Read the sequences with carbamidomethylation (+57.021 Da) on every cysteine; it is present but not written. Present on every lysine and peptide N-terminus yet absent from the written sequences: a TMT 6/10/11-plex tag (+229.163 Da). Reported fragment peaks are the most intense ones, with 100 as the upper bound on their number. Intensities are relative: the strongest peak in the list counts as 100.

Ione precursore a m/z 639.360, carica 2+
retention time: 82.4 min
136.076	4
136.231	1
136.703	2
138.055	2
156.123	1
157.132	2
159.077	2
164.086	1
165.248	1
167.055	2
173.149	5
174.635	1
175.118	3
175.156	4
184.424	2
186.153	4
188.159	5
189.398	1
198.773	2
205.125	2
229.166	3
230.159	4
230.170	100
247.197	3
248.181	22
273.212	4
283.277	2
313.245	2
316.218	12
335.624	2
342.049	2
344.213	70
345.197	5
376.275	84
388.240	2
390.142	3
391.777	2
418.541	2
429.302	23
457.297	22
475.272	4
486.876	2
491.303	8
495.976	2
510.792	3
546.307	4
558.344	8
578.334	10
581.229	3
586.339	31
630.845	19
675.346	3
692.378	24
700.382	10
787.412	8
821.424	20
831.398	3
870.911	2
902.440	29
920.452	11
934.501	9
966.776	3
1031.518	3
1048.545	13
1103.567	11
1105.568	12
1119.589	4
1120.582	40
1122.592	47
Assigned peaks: cleaved tag at 230.170, a1 at 316.218, b1 at 344.213, y1 at 376.275, a2 at 429.302, b2 at 457.297, y2 at 491.303, a3 at 558.344, y3 at 578.334, b3 at 586.339, precursor-NH3^2 at 630.845, y4-NH3 at 675.346, y4 at 692.378, b4 at 700.382, b5 at 787.412, y5 at 821.424, b6 at 902.440, y6 at 934.501
Candidate: NIENSDK
Estimated confidence: secure
Runners-up: nothing close
Theoretical neutral mass: 1276.7029 Da | Intensity explained: 64% | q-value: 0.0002 | From protein: BAG family molecular chaperone regulator 2 (BAG2, O95816) | Location: 180-186 | Species: Homo sapiens | Stretches of unproven order: none

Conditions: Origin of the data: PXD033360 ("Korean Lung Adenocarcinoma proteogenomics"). Species: Homo sapiens. The sample: material: lung tissue; clinical group: never-smoker lung adenocarcinoma without EGFR or ALK alteration; extract: tryptic peptides, high-pH reversed-phase fraction, global proteome; fraction: 3. Proteins were subjected to digestion with trypsin. Recorded with HCD fragmentation (instrument: Q Exactive).